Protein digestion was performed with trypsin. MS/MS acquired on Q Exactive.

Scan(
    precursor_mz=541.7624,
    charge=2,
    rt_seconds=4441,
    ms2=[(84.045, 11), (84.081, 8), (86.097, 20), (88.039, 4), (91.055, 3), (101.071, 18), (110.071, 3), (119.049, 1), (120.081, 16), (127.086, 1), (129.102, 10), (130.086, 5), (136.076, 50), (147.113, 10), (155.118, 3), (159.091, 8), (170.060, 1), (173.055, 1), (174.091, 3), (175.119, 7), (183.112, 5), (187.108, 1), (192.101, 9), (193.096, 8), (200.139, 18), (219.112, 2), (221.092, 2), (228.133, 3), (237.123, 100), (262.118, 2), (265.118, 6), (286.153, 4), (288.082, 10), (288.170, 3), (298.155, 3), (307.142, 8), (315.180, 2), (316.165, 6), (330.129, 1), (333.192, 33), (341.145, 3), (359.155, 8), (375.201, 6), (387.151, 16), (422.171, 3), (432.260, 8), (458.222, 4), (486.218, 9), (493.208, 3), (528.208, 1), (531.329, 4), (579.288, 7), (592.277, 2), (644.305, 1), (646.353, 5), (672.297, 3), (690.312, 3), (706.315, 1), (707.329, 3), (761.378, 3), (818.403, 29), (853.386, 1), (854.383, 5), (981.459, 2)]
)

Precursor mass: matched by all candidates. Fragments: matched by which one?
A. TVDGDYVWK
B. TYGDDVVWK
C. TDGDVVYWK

B, sequence TYGDDVVWK. In terms of matched b and y ions, the counts are 4 for A, 9 for B and 3 for C.

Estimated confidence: 99%
Assignments:
a2 237.12
Imm-Y 136.08
y2 333.19
y7 818.40
internal GDDV 387.15
y1 147.11
y1-H2O 129.10
internal GDD 288.08
Imm-K-NH3 84.08
internal YG-CO 193.10
Imm-W 159.09
y3 432.26
y2-NH3 316.17
b2 265.12
y1-NH3 130.09
y5 646.35
Imm-D 88.04
internal VW 286.15
y4 531.33
y6 761.38
y8 981.46
internal YG 221.09
y2-H2O 315.18
internal GD 173.06
internal DDV 330.13